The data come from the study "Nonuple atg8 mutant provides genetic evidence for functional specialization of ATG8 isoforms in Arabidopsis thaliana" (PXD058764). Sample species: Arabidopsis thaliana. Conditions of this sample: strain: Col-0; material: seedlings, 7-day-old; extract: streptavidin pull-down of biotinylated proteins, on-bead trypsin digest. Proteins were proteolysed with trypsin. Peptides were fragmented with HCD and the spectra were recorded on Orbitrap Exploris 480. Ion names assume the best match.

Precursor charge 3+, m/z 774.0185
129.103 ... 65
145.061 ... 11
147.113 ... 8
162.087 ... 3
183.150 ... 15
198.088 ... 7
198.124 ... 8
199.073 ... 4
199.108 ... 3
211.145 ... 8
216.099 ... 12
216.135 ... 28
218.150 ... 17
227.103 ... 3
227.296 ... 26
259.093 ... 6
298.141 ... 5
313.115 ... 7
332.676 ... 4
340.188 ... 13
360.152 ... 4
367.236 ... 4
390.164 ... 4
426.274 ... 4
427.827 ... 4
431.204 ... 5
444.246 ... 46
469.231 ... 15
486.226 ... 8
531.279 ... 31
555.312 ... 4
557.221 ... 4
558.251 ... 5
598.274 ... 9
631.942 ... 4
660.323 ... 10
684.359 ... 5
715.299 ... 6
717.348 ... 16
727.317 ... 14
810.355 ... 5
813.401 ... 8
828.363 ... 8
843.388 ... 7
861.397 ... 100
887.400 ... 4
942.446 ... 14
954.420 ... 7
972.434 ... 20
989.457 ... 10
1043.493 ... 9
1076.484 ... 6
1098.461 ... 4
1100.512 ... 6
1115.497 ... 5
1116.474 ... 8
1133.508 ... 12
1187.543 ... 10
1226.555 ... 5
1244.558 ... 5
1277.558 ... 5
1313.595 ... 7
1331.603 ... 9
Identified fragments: y1+ +K (147.113), y2+ +A (218.150), y4+ +PE (444.246), y5+ +S (531.279), y6+ +E (660.323), y7+ +G (717.348), y9+ +SG (861.397), y9++ (431.204), y10+ +Q (989.457), y11+ +S (1076.484), y12+ +G (1133.508), y14+ +GS (1277.558), b2+ +SK (216.135), b4+ +PI (426.274), b5+ +E (555.312), b6+ +E (684.359), b7+ +E (813.401), b8+ +E (942.446), b9+ +T (1043.493), b10+ +G (1100.512), b11+ +S (1187.543), b12+ +G (1244.558), b13+ +S (1331.603), y1-H2O+ (129.103), y9-H2O+ (843.388), y10-NH3+ (972.434), y10-H2O++ (486.226), y12-H2O+ (1115.497), y12-NH3+ (1116.474), y12-H2O++ (558.251), b2-H2O+ (198.124), b2-NH3+ (199.108), b12-H2O+ (1226.555), b13-H2O+ (1313.595), internal-GS (145.061), internal-PI-CO (183.150), internal-SQ-H2O (198.088), internal-PI (211.145), internal-SQ (216.099), internal-PE (227.103), internal-EE (259.093), internal-PEA (298.141), internal-PIE (340.188), internal-SGSQ (360.152), internal-PIEE (469.231), internal-PIEEE (598.274), internal-PIEEEE (727.317)
Match: SKPIEEEETGSGSQSGGESPEAK
P(correct): 99%
PTMs: none
Elemental formula: C93H150N26O43
Error: -0.6 ppm
Share of listed intensity explained: 87%
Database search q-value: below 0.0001
Observed mass: 2319.034 Da